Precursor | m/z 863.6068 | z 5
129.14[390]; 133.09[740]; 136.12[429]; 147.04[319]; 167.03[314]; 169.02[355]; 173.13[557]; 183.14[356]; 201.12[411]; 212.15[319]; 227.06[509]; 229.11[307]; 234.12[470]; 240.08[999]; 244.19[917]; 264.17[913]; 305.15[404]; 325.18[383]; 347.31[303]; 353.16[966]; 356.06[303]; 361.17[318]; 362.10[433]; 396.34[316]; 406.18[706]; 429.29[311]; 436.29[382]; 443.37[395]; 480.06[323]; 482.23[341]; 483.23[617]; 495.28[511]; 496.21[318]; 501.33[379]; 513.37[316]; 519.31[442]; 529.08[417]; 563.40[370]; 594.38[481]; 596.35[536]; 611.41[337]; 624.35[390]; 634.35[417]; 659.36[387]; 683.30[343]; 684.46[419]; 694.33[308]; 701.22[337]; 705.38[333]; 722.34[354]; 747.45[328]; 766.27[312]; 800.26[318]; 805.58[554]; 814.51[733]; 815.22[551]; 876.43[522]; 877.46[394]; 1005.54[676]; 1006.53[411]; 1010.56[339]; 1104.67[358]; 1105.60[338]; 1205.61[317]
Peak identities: nothing assigned
Peptide: unknown
Neutral mass: 4312.998 Da

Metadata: Sampled organism(s): Mus musculus. Acquisition was done on Orbitrap Fusion Lumos. The fragment scans are low resolution (about ±0.5 m/z).